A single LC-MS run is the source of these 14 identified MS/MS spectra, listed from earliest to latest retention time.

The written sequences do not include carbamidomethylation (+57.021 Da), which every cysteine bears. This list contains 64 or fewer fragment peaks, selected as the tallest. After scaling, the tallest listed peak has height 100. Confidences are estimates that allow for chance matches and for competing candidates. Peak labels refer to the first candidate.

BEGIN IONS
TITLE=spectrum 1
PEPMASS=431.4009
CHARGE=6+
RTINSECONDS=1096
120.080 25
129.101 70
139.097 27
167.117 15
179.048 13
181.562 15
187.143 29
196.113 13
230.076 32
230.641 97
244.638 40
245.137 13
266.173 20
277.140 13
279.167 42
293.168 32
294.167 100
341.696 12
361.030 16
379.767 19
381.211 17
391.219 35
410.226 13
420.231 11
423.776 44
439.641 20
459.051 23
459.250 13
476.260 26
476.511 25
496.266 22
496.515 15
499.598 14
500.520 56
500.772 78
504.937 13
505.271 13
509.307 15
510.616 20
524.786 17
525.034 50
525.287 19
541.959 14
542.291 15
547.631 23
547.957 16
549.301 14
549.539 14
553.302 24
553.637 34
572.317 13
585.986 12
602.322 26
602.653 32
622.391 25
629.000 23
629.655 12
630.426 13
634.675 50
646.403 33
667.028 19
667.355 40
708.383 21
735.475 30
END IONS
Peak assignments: 120.080 Imm-F, 196.113 b3++, 244.638 b4++, 266.173 a2, 277.140 b2-NH3, 293.168 b5++, 294.167 b2, 341.696 b6++, 381.211 b7-H2O++, 391.219 b3, 510.616 y12+++, 553.302 y13+++, 553.637 y13+++ iso1, 602.322 y14+++, 602.653 y14+++ iso1, 634.675 y15+++, 667.028 y16+++, 708.383 y11++
ID: RHPPPPPFQNQQRPPRRGHRQ (confidence 0.90)
Modified residues: none; Calculated mass: 2582.3704 Da; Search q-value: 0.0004; Protein: Proline-rich protein 4 (PRR4, Q16378); Organism: Homo sapiens

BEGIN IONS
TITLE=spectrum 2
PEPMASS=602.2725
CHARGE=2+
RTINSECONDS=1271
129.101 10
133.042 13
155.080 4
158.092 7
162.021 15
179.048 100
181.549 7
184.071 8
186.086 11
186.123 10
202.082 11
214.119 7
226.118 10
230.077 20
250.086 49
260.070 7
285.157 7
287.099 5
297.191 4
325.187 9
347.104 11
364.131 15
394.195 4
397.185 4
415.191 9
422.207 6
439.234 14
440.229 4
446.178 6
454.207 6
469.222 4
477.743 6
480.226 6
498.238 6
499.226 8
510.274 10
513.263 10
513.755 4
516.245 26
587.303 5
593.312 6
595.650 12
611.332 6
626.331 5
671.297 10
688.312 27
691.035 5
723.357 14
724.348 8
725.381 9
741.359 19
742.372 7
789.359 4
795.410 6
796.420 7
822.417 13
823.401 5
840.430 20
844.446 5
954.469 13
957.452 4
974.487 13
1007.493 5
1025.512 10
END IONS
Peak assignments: 158.092 internal NA-CO, 179.048 y1, 186.086 internal NA, 186.123 internal GK, 202.082 a2, 214.119 internal VN, 226.118 internal PGA, 230.077 b2, 250.086 y2, 285.157 internal AVN, 287.099 b3, 325.187 internal PGAV, 347.104 y3-NH3, 364.131 y3, 397.185 b4-H2O, 415.191 b4, 439.234 internal PGAVN, 446.178 y4-NH3, 469.222 b10-NH3++, 477.743 b10++, 498.238 b5-H2O, 499.226 b5-NH3, 510.274 internal PGAVNA, 513.263 b11++, 516.245 b5, 671.297 y7-NH3, 688.312 y7, 723.357 b8-H2O, 741.359 b8, 789.359 y8, 822.417 b9-H2O, 823.401 b9-NH3, 840.430 b9, 954.469 b10, 957.452 y10-NH3, 974.487 y10, 1007.493 b11-H2O, 1025.512 b11
ID: NDGKTPGAVNAC (confidence 0.99)
Modified residues: only the fixed ones; Calculated mass: 1202.5350 Da; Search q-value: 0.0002; Protein: Lysozyme C (LYZ, P61626); Organism: Homo sapiens

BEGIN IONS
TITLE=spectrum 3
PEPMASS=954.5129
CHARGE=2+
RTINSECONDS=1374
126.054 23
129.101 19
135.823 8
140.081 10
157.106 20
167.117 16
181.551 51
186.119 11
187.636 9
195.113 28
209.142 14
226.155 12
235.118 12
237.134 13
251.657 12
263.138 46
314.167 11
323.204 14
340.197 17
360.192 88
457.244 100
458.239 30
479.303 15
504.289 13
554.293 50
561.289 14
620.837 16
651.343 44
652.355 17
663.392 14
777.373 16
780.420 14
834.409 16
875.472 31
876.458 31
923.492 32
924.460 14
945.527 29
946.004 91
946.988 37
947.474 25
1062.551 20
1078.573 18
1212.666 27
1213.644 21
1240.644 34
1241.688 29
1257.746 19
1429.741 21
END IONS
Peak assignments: 167.117 internal PP-CO, 195.113 internal PP, 226.155 internal PK, 235.118 internal HP, 237.134 b2-NH3, 263.138 y2, 323.204 internal PPK, 340.197 internal KPGG, 360.192 y3, 457.244 y4, 479.303 b4, 554.293 y5, 620.837 b11-NH3++, 651.343 y6, 876.458 y16++, 945.527 parent-H2O++, 946.004 parent-NH3++, 947.474 b9-NH3, 1240.644 b11-NH3, 1429.741 y13
ID: RPPKPGGHHRHPPPPPF (confidence 0.90)
Modified residues: none; Calculated mass: 1907.0179 Da; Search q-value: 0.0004; Protein: Proline-rich protein 4 (PRR4, Q16378); Organism: Homo sapiens

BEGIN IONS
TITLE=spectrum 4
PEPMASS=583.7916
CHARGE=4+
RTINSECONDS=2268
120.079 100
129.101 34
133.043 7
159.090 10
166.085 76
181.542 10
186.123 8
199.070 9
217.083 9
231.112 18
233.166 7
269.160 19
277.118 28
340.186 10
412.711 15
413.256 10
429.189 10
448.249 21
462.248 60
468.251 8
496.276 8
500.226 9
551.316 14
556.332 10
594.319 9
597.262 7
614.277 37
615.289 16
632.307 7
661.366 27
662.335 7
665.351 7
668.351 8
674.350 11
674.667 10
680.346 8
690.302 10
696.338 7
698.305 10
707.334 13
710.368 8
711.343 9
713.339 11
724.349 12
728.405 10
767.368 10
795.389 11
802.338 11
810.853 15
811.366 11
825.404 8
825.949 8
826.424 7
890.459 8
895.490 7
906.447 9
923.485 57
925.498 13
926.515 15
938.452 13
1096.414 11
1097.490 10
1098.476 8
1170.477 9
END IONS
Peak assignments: 120.079 b3-H2O++, 166.085 y1, 277.118 y2-H2O, 412.711 b9++, 462.248 b10++, 468.251 internal PGGKQ, 696.338 y13-H2O++, 710.368 b7, 825.949 b17++, 890.459 b18++, 895.490 a10, 906.447 b10-NH3, 923.485 b10
ID: KAGKGMHGGVPGGKQFIENGSEF (confidence 0.90)
Modified residues: none; Calculated mass: 2331.1430 Da; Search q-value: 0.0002; Protein: Extracellular glycoprotein lacritin (LACRT, Q9GZZ8); Organism: Homo sapiens

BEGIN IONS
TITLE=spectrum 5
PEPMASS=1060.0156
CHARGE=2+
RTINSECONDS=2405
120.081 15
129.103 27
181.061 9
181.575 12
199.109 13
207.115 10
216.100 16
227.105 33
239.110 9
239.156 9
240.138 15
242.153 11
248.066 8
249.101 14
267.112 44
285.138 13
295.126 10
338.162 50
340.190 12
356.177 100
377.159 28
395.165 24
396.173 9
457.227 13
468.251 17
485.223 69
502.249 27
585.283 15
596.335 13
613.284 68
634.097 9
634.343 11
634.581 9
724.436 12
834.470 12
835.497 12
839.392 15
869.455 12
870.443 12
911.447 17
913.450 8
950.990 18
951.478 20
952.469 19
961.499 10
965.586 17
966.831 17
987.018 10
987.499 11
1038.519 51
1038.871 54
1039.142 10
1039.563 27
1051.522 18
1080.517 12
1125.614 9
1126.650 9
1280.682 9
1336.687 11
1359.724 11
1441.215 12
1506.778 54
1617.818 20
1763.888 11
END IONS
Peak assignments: 120.081 Imm-F, 295.126 y2, 338.162 b3-H2O, 340.190 internal PEL, 356.177 b3, 457.227 a4, 468.251 internal QPEL, 485.223 b4, 585.283 a5, 613.284 b5, 839.392 b7, 869.455 b14++, 911.447 y7, 950.990 y15++, 952.469 b8, 1051.522 parent-NH3++, 1080.517 b9, 1280.682 y10, 1506.778 y12, 1617.818 y13-NH3, 1763.888 y14
ID: AFHEQPELQKKQLCSFE (confidence 0.99)
Modified residues: only the fixed ones; Calculated mass: 2118.0204 Da; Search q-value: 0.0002

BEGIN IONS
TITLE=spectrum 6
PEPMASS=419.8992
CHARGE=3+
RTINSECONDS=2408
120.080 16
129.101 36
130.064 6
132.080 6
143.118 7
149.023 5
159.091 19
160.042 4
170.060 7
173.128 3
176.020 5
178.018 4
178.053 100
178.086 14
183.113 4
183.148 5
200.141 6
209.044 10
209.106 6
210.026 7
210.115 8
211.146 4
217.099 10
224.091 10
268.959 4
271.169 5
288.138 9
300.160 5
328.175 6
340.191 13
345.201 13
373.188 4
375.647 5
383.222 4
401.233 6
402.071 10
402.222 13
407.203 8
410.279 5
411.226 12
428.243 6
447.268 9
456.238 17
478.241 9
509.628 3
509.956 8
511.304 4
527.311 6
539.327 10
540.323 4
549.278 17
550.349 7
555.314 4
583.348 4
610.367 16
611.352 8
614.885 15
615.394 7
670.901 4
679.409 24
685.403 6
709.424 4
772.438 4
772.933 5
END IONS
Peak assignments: 183.113 b2-NH3, 200.141 b2, 407.203 y3, 410.279 b4, 478.241 y4, 539.327 b5, 549.278 y5, 610.367 b6, 709.424 b7
ID: KAPLEAVAAKME (confidence 0.90)
Modified residues: none; Calculated mass: 1256.6799 Da; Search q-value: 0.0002; Protein: Secretoglobin family 1D member 1 (SCGB1D1, O95968); Organism: Homo sapiens

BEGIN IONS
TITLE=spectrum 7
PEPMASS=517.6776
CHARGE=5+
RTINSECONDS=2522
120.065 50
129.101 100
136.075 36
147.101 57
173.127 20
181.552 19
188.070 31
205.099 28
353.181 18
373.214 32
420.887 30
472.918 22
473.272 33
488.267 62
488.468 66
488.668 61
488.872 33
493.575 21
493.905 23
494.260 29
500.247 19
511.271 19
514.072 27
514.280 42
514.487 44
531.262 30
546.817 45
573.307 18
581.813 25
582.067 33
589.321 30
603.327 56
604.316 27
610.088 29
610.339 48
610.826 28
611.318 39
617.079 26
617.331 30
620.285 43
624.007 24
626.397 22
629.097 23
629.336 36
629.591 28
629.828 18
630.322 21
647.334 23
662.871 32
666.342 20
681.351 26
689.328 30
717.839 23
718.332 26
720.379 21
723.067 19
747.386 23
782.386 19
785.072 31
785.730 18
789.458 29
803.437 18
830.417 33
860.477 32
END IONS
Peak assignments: 120.065 y1, 136.075 Imm-Y, 420.887 b11+++, 514.072 parent-H2O^5, 514.280 parent-NH3^5, 531.262 b5, 546.817 y9++, 573.307 b10++, 630.322 b6, 662.871 y11++, 681.351 b12++, 720.379 y12++, 782.386 b14++
ID: AAKMEVKKCVDTMAYEKRVLIT (confidence 0.90)
Modified residues: only the fixed ones; Calculated mass: 2583.3587 Da; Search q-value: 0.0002; Protein: Secretoglobin family 1D member 1 (SCGB1D1, O95968); Organism: Homo sapiens

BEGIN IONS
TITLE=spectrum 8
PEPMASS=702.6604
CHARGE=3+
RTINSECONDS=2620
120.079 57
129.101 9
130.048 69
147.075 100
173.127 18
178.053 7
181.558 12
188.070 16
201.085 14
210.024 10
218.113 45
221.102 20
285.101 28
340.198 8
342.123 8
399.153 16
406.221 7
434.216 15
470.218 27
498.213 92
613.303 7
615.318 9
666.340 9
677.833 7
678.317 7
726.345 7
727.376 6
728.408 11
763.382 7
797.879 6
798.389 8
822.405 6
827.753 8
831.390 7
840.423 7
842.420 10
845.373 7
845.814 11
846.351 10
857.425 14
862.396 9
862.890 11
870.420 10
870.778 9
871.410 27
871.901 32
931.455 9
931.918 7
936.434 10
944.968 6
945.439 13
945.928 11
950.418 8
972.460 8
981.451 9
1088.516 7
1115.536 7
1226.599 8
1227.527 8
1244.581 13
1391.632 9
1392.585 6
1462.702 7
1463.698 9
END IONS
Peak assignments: 120.079 Imm-F, 130.048 y1-NH3, 147.075 y1, 201.085 y2-NH3, 218.113 y2, 221.102 b2-CH4SO, 285.101 b2, 340.198 internal PGGK, 342.123 b3, 434.216 b5-CH4SO, 470.218 a5, 498.213 b5, 613.303 b12++, 677.833 b13++, 726.345 b14-NH3++, 797.879 b16-H2O++, 862.396 b17-H2O++, 862.890 b17-NH3++, 871.410 b17++, 936.434 b18-NH3++
ID: M[+15.9949]HGGVPGGKQFIENGSEFAQ (confidence 0.90)
Modified residues: oxidation on M1; Calculated mass: 2104.9636 Da; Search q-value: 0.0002; Protein: Extracellular glycoprotein lacritin (LACRT, Q9GZZ8); Organism: Homo sapiens

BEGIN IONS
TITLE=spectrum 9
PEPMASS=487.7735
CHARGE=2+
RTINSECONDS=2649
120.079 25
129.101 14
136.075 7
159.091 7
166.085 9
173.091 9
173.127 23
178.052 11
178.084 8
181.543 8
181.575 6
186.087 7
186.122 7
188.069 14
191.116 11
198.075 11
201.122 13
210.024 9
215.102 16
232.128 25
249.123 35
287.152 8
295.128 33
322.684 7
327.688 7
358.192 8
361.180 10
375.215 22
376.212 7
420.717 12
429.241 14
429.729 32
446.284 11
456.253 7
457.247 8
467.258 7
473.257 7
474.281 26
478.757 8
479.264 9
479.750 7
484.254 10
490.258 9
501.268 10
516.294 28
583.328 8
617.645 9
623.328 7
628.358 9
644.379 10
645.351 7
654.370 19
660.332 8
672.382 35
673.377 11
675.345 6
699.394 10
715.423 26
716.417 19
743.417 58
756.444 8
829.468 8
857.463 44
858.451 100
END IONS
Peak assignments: 120.079 Imm-F, 191.116 a2, 215.102 y2-NH3, 232.128 y2, 327.688 b6-H2O++, 358.192 b3-NH3, 375.215 b3, 420.717 b8-NH3++, 429.241 b8++, 457.247 b4-NH3, 474.281 b4, 479.264 parent-NH3++, 501.268 y5, 654.370 b6-H2O, 672.382 b6, 715.423 a7, 743.417 b7, 756.444 y7, 829.468 a8, 857.463 b8
ID: AFRVPTANV (confidence 0.99)
Modified residues: none; Calculated mass: 973.5345 Da; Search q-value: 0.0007; Protein: Glyceraldehyde-3-phosphate dehydrogenase (GAPDH, P04406); Organism: Homo sapiens

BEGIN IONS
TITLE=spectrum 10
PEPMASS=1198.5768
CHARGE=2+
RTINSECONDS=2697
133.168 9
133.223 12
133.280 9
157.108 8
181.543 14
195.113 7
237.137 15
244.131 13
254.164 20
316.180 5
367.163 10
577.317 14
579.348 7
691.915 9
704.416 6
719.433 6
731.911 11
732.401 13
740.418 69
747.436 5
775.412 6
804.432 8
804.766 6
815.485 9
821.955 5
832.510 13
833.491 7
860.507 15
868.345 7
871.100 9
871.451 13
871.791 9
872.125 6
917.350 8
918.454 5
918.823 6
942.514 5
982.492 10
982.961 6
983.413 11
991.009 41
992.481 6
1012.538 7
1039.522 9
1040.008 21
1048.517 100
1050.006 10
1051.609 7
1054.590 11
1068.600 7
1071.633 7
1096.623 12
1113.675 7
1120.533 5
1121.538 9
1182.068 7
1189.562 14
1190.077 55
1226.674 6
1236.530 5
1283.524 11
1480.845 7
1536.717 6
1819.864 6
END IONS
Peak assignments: 195.113 internal PP, 237.137 b2-NH3, 244.131 y2, 254.164 b2, 367.163 internal PPGD, 577.317 b5, 731.911 b14-NH3++, 740.418 b14++, 747.436 b7, 775.412 b15-NH3++, 832.510 a8, 860.507 b8, 917.350 y9, 982.492 b19-NH3++, 991.009 b19++, 1039.522 b20-H2O++, 1040.008 b20-NH3++, 1048.517 b20++, 1096.623 b10-NH3, 1113.675 b10, 1120.533 y22++, 1190.077 parent-NH3++, 1283.524 y13, 1819.864 y18
ID: RPPPEGLLPRPPGDSGNQDDGPQ (confidence 0.90)
Modified residues: none; Calculated mass: 2395.1516 Da; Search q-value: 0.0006; Protein: Proline-rich protein 4 (PRR4, Q16378); Organism: Homo sapiens

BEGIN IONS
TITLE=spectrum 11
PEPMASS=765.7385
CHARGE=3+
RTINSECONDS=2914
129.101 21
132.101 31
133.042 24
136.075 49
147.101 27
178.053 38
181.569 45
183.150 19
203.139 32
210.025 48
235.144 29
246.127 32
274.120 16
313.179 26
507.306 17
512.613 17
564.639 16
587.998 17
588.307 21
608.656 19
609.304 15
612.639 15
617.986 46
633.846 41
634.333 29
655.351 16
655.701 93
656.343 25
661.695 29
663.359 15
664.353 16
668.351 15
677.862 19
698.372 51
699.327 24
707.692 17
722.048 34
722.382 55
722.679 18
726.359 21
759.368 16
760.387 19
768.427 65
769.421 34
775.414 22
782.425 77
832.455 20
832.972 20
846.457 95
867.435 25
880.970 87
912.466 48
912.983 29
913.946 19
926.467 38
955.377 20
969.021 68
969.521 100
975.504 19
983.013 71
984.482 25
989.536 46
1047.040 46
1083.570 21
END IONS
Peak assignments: 132.101 y1, 133.042 Imm-C(cam), 203.139 y2, 507.306 b5, 633.846 b11++, 668.351 b12-H2O++, 782.425 b14++, 846.457 b15++, 867.435 b8, 926.467 b16++, 983.013 b17++, 1047.040 b18++
ID: RGPPVSCIKRDSPIQCIQAI (confidence 0.90)
Modified residues: only the fixed ones; Calculated mass: 2294.1987 Da; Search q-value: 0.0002; Protein: Lactotransferrin (LTF, P02788); Organism: Homo sapiens

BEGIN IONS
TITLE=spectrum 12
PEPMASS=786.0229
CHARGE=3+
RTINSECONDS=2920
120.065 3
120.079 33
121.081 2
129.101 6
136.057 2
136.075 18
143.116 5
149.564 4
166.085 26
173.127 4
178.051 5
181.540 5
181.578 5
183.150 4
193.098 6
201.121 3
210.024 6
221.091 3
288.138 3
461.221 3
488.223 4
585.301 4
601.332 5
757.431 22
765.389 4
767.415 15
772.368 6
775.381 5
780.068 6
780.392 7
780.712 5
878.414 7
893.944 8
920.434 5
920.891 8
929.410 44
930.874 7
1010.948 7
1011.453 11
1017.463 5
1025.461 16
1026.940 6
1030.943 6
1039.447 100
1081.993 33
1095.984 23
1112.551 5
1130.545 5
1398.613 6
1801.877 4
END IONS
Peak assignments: 120.079 Imm-F, 121.081 Imm-F iso1, 136.075 Imm-Y, 166.085 y1, 193.098 a2, 221.091 b2, 878.414 b8, 920.891 b17-NH3++, 929.410 b17++, 1010.948 b18++, 1011.453 y18++, 1030.943 b19-NH3++, 1039.447 b19++, 1095.984 b20++, 1398.613 b13
ID: GYNTRATNYNAGDRSTDYGIF (confidence 0.90)
Modified residues: none; Calculated mass: 2355.0516 Da; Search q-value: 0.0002; Protein: Lysozyme C (LYZ, P61626); Organism: Homo sapiens

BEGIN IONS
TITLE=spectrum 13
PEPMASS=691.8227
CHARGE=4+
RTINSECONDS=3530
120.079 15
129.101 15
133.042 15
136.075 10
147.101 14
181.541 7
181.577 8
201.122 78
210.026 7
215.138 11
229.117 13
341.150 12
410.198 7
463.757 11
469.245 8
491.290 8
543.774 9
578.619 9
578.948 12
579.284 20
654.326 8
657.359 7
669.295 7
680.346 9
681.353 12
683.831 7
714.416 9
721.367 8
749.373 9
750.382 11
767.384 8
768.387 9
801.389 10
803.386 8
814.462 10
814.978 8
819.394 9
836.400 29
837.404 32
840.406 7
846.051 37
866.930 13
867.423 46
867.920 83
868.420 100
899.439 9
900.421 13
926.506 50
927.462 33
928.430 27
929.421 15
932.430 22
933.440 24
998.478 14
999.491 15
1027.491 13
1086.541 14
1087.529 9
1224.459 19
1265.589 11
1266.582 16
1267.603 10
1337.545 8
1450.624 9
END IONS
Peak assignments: 133.042 Imm-C(cam), 136.075 Imm-Y, 201.122 a2, 215.138 y2, 229.117 b2, 463.757 y8++, 543.774 y9++, 578.619 y14+++, 578.948 y14+++ iso1, 579.284 y14+++ iso2, 714.416 y6, 721.367 y12++, 846.051 y21+++, 867.423 y14++, 867.920 y14++ iso1, 868.420 y14++ iso2, 926.506 y8, 1086.541 y9, 1266.582 b21-H2O++
ID: DLSDEAERDEYELLCPDNTRKPV (confidence 0.90)
Modified residues: only the fixed ones; Calculated mass: 2763.2658 Da; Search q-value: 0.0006; Protein: Lactotransferrin (LTF, P02788); Organism: Homo sapiens

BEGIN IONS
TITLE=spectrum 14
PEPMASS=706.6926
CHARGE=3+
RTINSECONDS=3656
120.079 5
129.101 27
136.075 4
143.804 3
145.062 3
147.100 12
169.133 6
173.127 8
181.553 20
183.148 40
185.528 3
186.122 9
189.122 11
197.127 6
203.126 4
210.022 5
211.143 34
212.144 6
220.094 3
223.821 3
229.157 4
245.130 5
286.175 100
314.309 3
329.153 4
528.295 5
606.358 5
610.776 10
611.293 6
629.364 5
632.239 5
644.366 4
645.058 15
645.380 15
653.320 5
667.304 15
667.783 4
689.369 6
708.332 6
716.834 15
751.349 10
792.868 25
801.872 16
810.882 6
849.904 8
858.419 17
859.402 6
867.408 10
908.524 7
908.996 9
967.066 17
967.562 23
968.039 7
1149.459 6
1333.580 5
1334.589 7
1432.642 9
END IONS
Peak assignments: 145.062 b2, 189.122 y2, 286.175 y3, 667.304 b14++, 708.332 b15-NH3++, 716.834 b15++, 751.349 b16-H2O++, 801.872 b17-H2O++, 810.882 b17++, 858.419 b18-H2O++, 867.408 b18++, 1149.459 b12, 1333.580 b14, 1334.589 b14 iso1, 1432.642 b15
ID: SGSSEEQGGSSRALVSTLVPLG (confidence 0.90)
Modified residues: none; Calculated mass: 2117.0600 Da; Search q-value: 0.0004; Protein: Polymeric immunoglobulin receptor (PIGR, P01833); Organism: Homo sapiens

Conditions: The analysed material came from Homo sapiens. Endogenous (native) tear fluid peptides were profiled to characterise circulating O-glycopeptides and how O-glycan proximity affects proteolytic cleavage. Tear fluid from two individual donors and one pooled sample was analysed label-free without enzymatic digestion. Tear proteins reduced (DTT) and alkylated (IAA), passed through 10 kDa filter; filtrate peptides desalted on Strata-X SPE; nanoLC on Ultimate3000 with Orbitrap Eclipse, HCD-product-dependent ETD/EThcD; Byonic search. Sample conditions: material: tear fluid; extract: endogenous peptides (10 kDa filtrate). No protease step here; the peptides were measured undigested. Instrument: Orbitrap Eclipse; fragmentation: HCD.